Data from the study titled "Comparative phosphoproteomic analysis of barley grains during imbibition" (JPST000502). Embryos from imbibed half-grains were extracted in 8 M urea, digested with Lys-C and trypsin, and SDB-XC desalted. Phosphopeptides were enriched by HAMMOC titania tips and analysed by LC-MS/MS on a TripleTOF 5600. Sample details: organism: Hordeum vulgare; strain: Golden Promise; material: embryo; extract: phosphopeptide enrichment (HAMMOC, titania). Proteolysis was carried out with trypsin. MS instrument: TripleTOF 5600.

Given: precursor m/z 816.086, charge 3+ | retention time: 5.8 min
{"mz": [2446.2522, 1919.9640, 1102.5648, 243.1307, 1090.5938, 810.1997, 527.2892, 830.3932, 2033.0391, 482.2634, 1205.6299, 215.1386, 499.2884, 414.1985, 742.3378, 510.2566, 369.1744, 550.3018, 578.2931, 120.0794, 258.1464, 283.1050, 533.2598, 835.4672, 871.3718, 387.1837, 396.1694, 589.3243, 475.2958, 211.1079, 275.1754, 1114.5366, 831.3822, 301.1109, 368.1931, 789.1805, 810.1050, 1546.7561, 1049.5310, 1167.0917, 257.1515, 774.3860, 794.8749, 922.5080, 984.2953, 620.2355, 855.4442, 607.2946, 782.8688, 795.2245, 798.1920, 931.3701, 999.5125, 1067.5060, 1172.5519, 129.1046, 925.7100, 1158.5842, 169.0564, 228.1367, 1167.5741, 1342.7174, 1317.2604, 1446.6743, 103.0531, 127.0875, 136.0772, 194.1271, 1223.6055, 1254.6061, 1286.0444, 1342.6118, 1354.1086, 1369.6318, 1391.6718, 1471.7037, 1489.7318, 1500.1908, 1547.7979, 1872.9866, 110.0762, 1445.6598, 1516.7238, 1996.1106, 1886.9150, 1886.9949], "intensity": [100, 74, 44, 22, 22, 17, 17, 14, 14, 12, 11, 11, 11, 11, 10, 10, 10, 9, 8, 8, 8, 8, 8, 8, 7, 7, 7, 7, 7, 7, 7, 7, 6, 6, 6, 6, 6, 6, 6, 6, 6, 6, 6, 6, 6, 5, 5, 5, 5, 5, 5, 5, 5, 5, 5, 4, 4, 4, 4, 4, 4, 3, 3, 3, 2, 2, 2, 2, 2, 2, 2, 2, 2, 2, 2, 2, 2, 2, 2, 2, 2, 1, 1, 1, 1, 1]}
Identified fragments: 275.1754 -> y2, 475.2958 -> y4, 589.3243 -> y5, 835.4672 -> y7, 922.5080 -> y8, 1090.5938 -> y10, 1205.6299 -> y11, 1489.7318 -> y13, 1546.7561 -> y14, 1919.9640 -> y17, 2033.0391 -> y18, 1102.5648 -> y20++, 1167.0917 -> y21++, 243.1307 -> b2, 414.1985 -> b4, 527.2892 -> b5, 258.1464 -> y2-NH3, 1471.7037 -> y13-H2O, 1158.5842 -> y21-NH3++, 510.2566 -> b5-NH3, 1223.6055 -> b11-H2O, 215.1386 -> a2, 499.2884 -> a5, 2446.2522 -> parent, 228.1367 -> internal-NL, 120.0794 -> immonium F, 136.0772 -> immonium Y
Likeliest peptide: LEGNLPLYGFHDPASFVNSIQK - 0.99
Chemical formula: C113H168N28O33; Bonds covered: 13 of 21; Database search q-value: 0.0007